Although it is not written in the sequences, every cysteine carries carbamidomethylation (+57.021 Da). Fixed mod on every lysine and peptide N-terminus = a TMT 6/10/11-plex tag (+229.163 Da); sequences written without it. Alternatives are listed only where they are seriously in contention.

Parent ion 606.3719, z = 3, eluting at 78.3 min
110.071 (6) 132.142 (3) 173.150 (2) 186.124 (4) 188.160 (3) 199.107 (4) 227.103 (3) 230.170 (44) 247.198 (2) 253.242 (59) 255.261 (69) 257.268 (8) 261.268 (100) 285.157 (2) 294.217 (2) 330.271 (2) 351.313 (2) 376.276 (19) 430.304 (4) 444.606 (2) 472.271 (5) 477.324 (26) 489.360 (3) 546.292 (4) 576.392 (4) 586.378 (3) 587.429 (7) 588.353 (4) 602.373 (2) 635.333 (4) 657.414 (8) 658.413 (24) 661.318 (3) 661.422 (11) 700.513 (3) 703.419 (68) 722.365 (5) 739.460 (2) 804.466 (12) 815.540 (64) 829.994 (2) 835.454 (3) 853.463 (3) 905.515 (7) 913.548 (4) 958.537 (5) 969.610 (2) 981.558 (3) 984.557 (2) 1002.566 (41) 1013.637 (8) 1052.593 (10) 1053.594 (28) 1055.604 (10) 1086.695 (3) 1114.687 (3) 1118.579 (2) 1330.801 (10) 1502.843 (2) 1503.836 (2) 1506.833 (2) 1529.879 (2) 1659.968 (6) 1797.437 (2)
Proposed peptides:
1. KLDPTTPETK: 0.99
Modifications: only the fixed ones
Monoisotopic mass: 1816.0914 Da
Mass error: +1.3 ppm
Share of listed intensity explained: 41%
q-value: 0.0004
Species: Mytilus galloprovincialis
What each peak is:
cleaved tag 230.170
b1++ 294.217
y1 376.276
y2 477.324
b1 587.429
y3-H2O 588.353
b2 700.513
y4 703.419
y5 804.466
b3 815.540
y6 905.515
y7-H2O 984.557
y7 1002.566
b5 1013.637
a6 1086.695
b6 1114.687
Likely also present: GANYSLK (2+), giving b3 472.271, y2 489.360, y3 576.392, b4 635.333, b5 722.365, y4 739.460, b6 835.454

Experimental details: The material is from Mytilus galloprovincialis. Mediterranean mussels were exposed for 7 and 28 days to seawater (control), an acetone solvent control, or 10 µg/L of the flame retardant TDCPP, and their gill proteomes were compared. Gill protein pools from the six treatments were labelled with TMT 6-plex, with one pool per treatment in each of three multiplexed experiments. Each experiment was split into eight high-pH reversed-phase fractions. The sample: run type: fraction series; material: gills; mixed conditions: control, solvent control (acetone) and TDCPP 10 µg/L at 7 and 28 days; extract: high pH reversed-phase peptide fraction; fraction: fraction 5. Proteins were subjected to digestion with trypsin. The spectra were recorded on LTQ Orbitrap Elite.